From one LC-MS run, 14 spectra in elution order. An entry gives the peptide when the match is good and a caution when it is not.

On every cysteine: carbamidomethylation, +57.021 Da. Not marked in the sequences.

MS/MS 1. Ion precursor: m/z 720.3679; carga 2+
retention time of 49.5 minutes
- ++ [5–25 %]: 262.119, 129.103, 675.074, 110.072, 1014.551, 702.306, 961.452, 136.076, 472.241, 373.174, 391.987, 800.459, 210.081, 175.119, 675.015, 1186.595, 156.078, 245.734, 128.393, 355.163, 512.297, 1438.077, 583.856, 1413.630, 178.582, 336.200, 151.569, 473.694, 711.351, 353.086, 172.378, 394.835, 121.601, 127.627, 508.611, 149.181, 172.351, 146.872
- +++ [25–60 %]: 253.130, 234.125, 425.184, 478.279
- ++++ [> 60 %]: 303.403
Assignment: NFYVDGHKPKPH selected as M+1
Match confidence: almost certain, 99%
Modifications: none
Bonds covered: 6 of 11
Peak annotations:
110.072,imm(H)
136.076,imm(Y)
156.078,y1
234.125,a2
253.130,y2
262.119,b2
425.184,b3
478.279,y4
711.351,precursor-NH3 2+
800.459,y7
961.452,b8
1014.551,y9
1186.595,b10

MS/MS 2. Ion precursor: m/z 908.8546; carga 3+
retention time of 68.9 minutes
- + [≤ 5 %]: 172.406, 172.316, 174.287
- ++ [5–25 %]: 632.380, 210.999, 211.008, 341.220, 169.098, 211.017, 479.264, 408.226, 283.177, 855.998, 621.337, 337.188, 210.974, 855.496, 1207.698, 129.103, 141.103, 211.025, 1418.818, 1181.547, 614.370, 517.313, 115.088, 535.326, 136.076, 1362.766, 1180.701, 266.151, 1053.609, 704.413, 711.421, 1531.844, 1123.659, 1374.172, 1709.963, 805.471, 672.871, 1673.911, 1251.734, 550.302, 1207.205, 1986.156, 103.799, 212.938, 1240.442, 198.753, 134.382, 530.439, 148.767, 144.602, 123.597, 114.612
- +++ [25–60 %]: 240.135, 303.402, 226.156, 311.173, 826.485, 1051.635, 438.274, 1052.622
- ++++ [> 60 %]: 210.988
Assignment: AAPAPAAAPKPAPPPPAAGAPKPPPPPPPK selected as M+1
Match confidence: highly likely, 90%
Modifications: none
Bonds covered: 14 of 29
Peak annotations:
115.088,a2
129.103,y1-H2O
226.156,y2-H2O
240.135,b3
266.151,int(PAP)
283.177,a4
311.173,b4
337.188,int(APAP)
341.220,y3
408.226,b5
438.274,y4
479.264,b6
517.313,int(PKPPP)
535.326,y5
550.302,b7
614.370,int(PKPPPP)
621.337,b8
632.380,y6
826.485,y8
855.496,y18 2+
855.998,y18 2+ M+1
1051.635,y10
1207.205,y26 2+
1207.698,y26 2+ M+1
1418.818,y15

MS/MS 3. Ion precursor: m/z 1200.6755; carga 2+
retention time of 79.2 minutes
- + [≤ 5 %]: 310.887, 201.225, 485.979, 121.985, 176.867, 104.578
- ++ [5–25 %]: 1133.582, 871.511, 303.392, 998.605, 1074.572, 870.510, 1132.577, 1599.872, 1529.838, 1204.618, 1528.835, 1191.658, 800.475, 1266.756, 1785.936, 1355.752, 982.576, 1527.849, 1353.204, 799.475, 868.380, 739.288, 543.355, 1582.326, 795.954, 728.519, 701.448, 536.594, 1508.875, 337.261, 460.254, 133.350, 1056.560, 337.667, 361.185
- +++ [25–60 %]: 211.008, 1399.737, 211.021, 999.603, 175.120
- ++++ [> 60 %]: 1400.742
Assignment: KLISTANAAKPVAPYNQAVVADR selected as M+3
Match confidence: more likely than not, 80%
Next best: KLISTANAAKPVAPYN(deam)QAVVADR selected as M+2 - less likely, 5%
The extra dalton could be deamidation or an isotope peak.
Peak annotations for the first candidate:
175.120,y1
337.261,b3-H2O
361.185,y3
460.254,y4
543.355,b5
799.475,b8
800.475,b8 M+1
870.510,b9
871.511,b9 M+1
998.605,b10
999.603,b10 M+1
1132.577,y10
1133.582,y10 M+1
1399.737,y13
1400.742,y13 M+1
1527.849,y14

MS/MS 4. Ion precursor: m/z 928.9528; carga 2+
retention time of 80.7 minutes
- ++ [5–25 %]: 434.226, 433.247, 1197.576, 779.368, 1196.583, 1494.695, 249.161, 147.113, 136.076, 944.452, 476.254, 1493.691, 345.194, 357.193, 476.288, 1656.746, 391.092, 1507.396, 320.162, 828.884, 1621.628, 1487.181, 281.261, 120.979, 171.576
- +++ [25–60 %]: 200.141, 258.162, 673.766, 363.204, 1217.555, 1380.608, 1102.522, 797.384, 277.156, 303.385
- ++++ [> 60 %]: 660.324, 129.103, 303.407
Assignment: AKYLYDSAFHPETGEK selected as M+1
Match confidence: almost certain, 99%
Modifications: none
Bonds covered: 10 of 15
Peak annotations:
129.103,y1-H2O
136.076,imm(Y)
147.113,y1
200.141,b2
249.161,int(YL-CO)
277.156,int(YL)
345.194,b3-H2O
363.204,b3
434.226,y4
476.288,b4
660.324,y6
779.368,y7-H2O
797.384,y7
828.884,y14 2+
944.452,y8
1102.522,y10
1196.583,b10
1197.576,b10 M+1
1217.555,y11
1380.608,y12
1493.691,y13
1494.695,y13 M+1

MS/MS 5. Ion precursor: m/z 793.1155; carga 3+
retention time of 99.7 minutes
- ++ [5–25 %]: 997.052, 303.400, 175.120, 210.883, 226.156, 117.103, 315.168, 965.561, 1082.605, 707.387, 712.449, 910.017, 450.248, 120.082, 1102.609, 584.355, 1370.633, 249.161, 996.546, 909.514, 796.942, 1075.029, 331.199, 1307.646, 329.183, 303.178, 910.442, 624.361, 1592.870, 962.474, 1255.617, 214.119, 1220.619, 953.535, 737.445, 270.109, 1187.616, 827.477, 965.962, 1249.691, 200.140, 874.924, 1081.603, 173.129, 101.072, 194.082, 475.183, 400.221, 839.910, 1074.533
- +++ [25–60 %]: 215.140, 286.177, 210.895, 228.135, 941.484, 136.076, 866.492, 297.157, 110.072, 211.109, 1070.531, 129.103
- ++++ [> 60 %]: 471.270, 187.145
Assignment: TLAVSSPKPFVFHVELHRPSK selected as M+1
Match confidence: almost certain, 99%
Modifications: none
Bonds covered: 12 of 20
Peak annotations:
110.072,imm(H)
120.082,imm(F)
129.103,y1-H2O
187.145,a2
215.140,b2
286.177,b3
331.199,y3
400.221,int(SSPK)
624.361,y5
737.445,y6
796.942,y13 2+
866.492,y7
909.514,y15 2+
910.017,y15 2+ M+1
965.561,y8
996.546,y17 2+
997.052,y17 2+ M+1
1081.603,y19 2+
1102.609,y9
1249.691,y10
1592.870,y13

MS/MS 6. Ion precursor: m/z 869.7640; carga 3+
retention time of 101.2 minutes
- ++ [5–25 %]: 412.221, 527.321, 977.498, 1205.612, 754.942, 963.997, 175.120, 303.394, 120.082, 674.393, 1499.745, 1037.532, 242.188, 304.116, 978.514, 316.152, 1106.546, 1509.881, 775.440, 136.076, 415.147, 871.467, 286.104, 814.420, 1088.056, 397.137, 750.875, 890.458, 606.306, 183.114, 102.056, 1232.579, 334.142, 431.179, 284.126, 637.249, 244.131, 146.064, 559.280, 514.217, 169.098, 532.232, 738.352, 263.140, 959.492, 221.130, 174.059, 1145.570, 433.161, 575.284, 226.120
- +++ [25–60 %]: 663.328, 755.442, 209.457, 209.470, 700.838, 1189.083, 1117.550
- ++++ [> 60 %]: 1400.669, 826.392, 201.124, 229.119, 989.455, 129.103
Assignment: VESDTFGELKVPADKYYGAQTMR selected as M+2
Match confidence: almost certain, 99%
Modifications: none
Bonds covered: 15 of 22
Peak annotations:
102.056,imm(E)
120.082,imm(F)
136.076,imm(Y)
169.098,int(PA)
175.120,y1
201.124,a2
229.119,b2
242.188,int(LK)
244.131,int(DK)
284.126,int(PAD)
286.104,int(SDT-H2O)
304.116,int(SDT)
316.152,b3
334.142,int(FGE)
412.221,int(PADK)
431.179,b4
433.161,int(ESDT)
514.217,b5-H2O
532.232,b5
559.280,y9 2+
575.284,int(PADKY)
606.306,y5
663.328,y6
700.838,y12 2+
738.352,int(PADKYY)
814.420,y14 2+
826.392,y7
963.997,y17 2+
989.455,y8
1037.532,y18 2+
1088.056,y19 2+
1106.546,b10
1117.550,y9
1145.570,y20 2+
1189.083,y21 2+
1205.612,b11
1232.579,y10
1400.669,y12
1499.745,y13

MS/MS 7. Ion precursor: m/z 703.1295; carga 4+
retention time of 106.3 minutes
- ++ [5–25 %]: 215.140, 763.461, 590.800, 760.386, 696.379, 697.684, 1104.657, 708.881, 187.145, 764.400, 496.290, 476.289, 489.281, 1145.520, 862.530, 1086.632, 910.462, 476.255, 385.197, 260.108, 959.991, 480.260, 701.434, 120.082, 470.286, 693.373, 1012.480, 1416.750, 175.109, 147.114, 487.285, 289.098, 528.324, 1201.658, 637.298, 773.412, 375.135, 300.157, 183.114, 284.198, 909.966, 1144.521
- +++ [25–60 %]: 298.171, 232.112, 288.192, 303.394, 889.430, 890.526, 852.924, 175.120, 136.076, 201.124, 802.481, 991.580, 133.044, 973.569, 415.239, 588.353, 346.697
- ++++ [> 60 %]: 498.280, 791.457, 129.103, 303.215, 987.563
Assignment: RNNLPPVVTLCQGGTDVGQTLVADKR selected as M+1
Match confidence: almost certain, 99%
Modifications: only the fixed ones
Bonds covered: 18 of 25
Peak annotations:
133.044,imm(C(cam))
175.120,y1
183.114,int(VT-H2O)
187.145,int(TL-CO)
201.124,int(VT)
215.140,int(TL)
284.198,int(LVA)
289.098,int(CQ)
298.171,b5 2+
303.215,y2
346.697,b6 2+
385.197,b3
470.286,a4
487.285,b9-H2O 2+
489.281,y4
496.290,b9 2+
498.280,b4
588.353,y5
701.434,y6
708.881,y14 2+
763.461,a7
764.400,y15-NH3 2+
791.457,b7
802.481,y7
852.924,y16 2+
862.530,a8
890.526,b8
959.991,y18 2+
973.569,b9-H2O
987.563,y9
991.580,b9
1086.632,y10
1104.657,b10
1201.658,y11
1416.750,y14

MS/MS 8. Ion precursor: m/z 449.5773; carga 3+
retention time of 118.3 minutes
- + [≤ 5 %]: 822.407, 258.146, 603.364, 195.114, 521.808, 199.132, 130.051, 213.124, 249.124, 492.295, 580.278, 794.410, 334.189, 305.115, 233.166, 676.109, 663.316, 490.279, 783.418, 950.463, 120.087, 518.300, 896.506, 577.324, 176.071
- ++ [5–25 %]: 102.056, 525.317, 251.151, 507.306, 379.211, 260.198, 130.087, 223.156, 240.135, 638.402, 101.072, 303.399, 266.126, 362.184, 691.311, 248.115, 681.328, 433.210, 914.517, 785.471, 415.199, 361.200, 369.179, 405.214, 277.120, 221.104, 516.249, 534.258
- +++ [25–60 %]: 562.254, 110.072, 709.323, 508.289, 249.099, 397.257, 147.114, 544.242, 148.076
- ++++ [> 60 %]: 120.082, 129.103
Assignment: (fo)-FEKEFLQHIK
Match confidence: highly likely, 90%
Modifications: formylation on the N-terminus
Precursor mass error: +5.2 ppm
Bonds covered: 9 of 9
Peak annotations:
101.072,imm(Q)
102.056,imm(E)
110.072,imm(H)
120.082,imm(F)
129.103,y1-H2O
130.087,y1-NH3
147.114,y1
148.076,a1
176.071,b1
199.132,y3 2+
223.156,int(HI-CO)
240.135,int(EK-H2O)
251.151,int(HI)
258.146,int(EK)
260.198,y2
266.126,int(QH)
277.120,a2
305.115,b2
379.211,int(LQH)
397.257,y3
405.214,a3
415.199,b3-H2O
433.210,b3
492.295,int(LQHI)
507.306,y4-H2O
508.289,y4-NH3
518.300,int(KEFL)
521.808,y8 2+
525.317,y4
534.258,a4
544.242,b4-H2O
562.254,b4
577.324,y9-H2O 2+
638.402,y5
681.328,a5
691.311,b5-H2O
709.323,b5
785.471,y6
794.410,a6
822.407,b6
896.506,y7-H2O
914.517,y7
950.463,b7

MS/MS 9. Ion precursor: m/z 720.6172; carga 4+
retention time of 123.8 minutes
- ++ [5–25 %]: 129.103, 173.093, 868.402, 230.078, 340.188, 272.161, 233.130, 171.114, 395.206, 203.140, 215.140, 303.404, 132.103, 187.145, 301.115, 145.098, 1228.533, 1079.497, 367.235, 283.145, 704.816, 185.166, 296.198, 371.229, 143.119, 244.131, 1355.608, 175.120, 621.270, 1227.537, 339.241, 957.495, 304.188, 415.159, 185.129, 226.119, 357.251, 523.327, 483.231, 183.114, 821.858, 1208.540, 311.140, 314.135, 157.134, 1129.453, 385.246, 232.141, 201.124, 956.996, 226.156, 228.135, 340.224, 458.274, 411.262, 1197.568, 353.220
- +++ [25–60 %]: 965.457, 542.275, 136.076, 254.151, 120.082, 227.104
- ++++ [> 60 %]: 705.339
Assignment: IGTLVGIDKYGNKYFENPYYFYGR selected as M+2
Match confidence: almost certain, 99%
Modifications: none
Bonds covered: 14 of 23
Peak annotations:
120.082,imm(F)
136.076,imm(Y)
143.119,a2
171.114,b2
175.120,y1
187.145,int(TL-CO)
215.140,int(TL)
232.141,y2
244.131,int(DK)
254.151,b3-H2O
272.161,b3
283.145,int(YF-CO)
311.140,int(YF)
357.251,a4
367.235,b4-H2O
371.229,int(GTLV)
385.246,b4
395.206,y3
483.231,y7 2+
523.327,b6-H2O
542.275,y4
705.339,y5
868.402,y6
956.996,b17 2+
957.495,b17 2+ M+1
965.457,y7
1079.497,y8
1197.568,y19 2+
1208.540,y9
1355.608,y10

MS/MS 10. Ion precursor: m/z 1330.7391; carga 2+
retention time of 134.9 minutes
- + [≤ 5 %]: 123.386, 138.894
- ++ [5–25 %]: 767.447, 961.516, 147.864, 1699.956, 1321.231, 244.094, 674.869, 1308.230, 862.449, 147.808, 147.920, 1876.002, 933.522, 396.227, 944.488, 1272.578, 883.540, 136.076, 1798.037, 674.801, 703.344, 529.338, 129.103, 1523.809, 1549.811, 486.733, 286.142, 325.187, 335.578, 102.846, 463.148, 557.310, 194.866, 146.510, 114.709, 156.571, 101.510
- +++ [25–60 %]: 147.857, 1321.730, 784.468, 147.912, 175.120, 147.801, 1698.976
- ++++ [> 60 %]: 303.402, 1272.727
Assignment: DAVLSGYRVPAGTYVNIVPLNALTR selected as M+1
Match confidence: highly likely, 90%
Modifications: none
Bonds covered: 8 of 24
Peak annotations:
136.076,imm(Y)
175.120,y1
286.142,b3
325.187,int(PLN)
396.227,int(PLNA)
557.310,y5-NH3
767.447,y7-NH3
784.468,y7
862.449,b8
883.540,y8
933.522,a9
944.488,b9-NH3
961.516,b9
1272.727,y24 2+
1321.231,precursor-H2O 2+
1321.730,precursor-NH3 2+
1549.811,b15
1698.976,y16
1798.037,y17
1876.002,b18

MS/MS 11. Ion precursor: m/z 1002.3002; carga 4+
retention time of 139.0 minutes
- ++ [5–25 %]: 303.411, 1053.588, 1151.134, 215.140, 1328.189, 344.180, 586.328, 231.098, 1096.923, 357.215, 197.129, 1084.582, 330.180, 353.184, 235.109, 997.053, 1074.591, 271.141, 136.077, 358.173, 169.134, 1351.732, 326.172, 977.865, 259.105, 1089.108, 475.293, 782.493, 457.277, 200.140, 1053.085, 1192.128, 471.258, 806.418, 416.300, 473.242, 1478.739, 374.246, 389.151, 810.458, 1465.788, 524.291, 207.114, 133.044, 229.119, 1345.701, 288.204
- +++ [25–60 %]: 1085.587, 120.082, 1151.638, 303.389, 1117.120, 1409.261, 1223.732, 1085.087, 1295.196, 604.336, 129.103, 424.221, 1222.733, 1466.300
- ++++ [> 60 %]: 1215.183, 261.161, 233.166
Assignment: LFLTELSGNVIDLCPVGALTNKPYSFVARPWEIRK selected as M+2
Match confidence: highly likely, 90%
Modifications: only the fixed ones
Bonds covered: 12 of 34
Peak annotations:
120.082,imm(F)
129.103,y1-H2O
133.044,imm(C(cam))
136.077,imm(Y)
169.134,int(PV-CO)
197.129,int(PV)
200.140,y3-NH3 2+
207.114,int(SF-CO)
215.140,int(LT)
229.119,int(ID)
231.098,int(TE)
233.166,a2
235.109,int(SF)
259.105,int(SGN)
261.161,b2
271.141,int(GNV)
358.173,int(SGNV)
374.246,b3
389.151,int(DLC)
416.300,y3
457.277,int(LTNK)
475.293,b4
586.328,b5-H2O
604.336,b5
810.458,y21 3+
1053.085,y17 2+
1053.588,y17 2+ M+1
1074.591,b10
1117.120,y19 2+
1215.183,y21 2+
1295.196,y22 2+
1351.732,y23 2+
1409.261,y24 2+
1465.788,y25 2+
1466.300,y25 2+ M+1

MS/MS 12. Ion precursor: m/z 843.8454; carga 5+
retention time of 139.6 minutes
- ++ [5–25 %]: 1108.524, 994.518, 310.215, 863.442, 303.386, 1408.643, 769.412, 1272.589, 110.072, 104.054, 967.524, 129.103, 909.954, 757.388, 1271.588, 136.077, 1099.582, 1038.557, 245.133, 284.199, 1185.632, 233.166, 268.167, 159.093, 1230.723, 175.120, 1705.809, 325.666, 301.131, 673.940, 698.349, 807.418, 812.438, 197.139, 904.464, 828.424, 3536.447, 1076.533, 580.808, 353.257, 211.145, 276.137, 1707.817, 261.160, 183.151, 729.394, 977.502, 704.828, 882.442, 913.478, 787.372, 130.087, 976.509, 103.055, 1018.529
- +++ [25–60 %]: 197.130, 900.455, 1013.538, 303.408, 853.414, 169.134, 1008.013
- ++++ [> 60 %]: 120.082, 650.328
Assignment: LPGISETAMIFAGVDVTREPIPVLPTVHYNMGGVPTNYR selected as M+3
Match confidence: highly likely, 90%
Modifications: none
Bonds covered: 15 of 38
Peak annotations:
104.054,imm(M)
110.072,imm(H)
120.082,imm(F)
136.077,imm(Y)
169.134,int(PV-CO)
175.120,y1
183.151,a2
197.130,int(PV)
211.145,b2
233.166,int(IF-CO)
245.133,int(MI)
261.160,int(IF)
268.167,b3
276.137,int(FAG)
301.131,int(HY)
310.215,int(IPV)
325.666,y5 2+
650.328,y5
704.828,y12 2+
769.412,b8
853.414,y15 2+
863.442,y8
882.442,b9-H2O
900.455,b9
909.954,y16 2+
994.518,b19 2+
1008.013,y18 2+
1013.538,b10
1099.582,b21 2+
1108.524,y10
1271.588,y11
1272.589,y11 M+1
1408.643,y12
1705.809,y15

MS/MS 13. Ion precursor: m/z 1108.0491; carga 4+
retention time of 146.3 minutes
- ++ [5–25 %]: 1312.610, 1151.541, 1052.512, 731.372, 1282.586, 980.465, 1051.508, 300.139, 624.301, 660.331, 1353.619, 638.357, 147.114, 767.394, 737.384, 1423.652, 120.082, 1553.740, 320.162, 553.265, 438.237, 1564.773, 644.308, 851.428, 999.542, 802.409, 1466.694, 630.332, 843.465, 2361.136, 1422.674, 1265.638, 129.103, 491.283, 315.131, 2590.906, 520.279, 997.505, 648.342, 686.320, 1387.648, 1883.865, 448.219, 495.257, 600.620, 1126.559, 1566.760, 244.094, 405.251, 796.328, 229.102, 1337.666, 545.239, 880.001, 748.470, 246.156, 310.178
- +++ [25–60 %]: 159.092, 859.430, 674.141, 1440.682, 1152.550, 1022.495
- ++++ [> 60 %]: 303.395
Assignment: FGTTLGASYNLEDALWAGLTDTYCKLPMALTAENLADQYK selected as M+3
Match confidence: highly likely, 85%
Modifications: only the fixed ones
Bonds covered: 16 of 39
Peak annotations:
120.082,imm(F)
129.103,y1-H2O
147.114,y1
159.092,imm(W)
300.139,int(PMA)
310.178,y2
315.131,int(AEN)
438.237,y3
520.279,b5
553.265,y4
624.301,y5
630.332,b7-H2O
648.342,b7
660.331,y12-NH3 2+
737.384,y6
851.428,y7
980.465,y8
1051.508,y9
1052.512,y9 M+1
1152.550,y10
1265.638,y11
1422.674,b14-H2O
1423.652,b14-NH3
1440.682,b14
1553.740,b15
1564.773,y14

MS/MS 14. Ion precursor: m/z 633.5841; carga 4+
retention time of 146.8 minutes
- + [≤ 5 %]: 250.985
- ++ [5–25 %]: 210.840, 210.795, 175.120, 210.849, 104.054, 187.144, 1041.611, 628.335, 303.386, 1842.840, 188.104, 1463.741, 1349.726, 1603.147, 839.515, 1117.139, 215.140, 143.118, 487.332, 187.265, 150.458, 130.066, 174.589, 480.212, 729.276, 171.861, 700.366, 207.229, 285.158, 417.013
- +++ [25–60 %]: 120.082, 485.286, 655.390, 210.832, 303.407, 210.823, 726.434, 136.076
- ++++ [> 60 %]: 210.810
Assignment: ASLDQLYFMSSFVTTLAGIPNVR selected as M+1
Match confidence: highly likely, 90%
Modifications: none
Bonds covered: 7 of 22
Peak annotations:
104.054,imm(M)
120.082,imm(F)
136.076,imm(Y)
175.120,y1
485.286,y4
628.335,b6
655.390,y6
726.434,y7
839.515,y8
1041.611,y10

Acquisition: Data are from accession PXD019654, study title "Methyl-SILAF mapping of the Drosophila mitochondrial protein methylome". The material is from Drosophila melanogaster. Enzymatic digestion was performed using trypsin. Ions fragmented via HCD.